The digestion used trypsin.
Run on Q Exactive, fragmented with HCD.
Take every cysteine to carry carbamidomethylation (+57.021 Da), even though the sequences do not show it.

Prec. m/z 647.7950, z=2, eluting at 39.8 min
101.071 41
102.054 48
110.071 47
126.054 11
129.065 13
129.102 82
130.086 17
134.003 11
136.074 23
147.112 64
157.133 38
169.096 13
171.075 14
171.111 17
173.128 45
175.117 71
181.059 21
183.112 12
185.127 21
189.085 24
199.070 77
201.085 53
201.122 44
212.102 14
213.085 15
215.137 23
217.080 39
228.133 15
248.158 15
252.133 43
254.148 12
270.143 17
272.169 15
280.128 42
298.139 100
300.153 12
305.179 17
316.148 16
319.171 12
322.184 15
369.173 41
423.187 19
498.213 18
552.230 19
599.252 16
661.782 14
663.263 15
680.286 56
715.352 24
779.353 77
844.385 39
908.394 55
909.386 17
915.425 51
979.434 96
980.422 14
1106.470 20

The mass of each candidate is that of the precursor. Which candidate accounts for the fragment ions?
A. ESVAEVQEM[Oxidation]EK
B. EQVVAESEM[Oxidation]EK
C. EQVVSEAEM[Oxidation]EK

It's A: ESVAEVQEM[Oxidation]EK.

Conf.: 99%
Fragment assignments: 101.071: Q immonium, 102.054: a1, 129.102: y1-H2O, 130.086: y1-NH3, 147.112: y1, 171.111: int VA, 189.085: a2, 199.070: b2-H2O, 201.085: int AE, 217.080: b2, 228.133: int VQ, 298.139: b3-H2O, 300.153: int VAE, 316.148: b3, 369.173: b4-H2O, 423.187: y3, 498.213: b5-H2O, 552.230: y4, 663.263: y5-NH3, 680.286: y5, 715.352: y6-CH4SO, 779.353: y6, 908.394: y7, 979.434: y8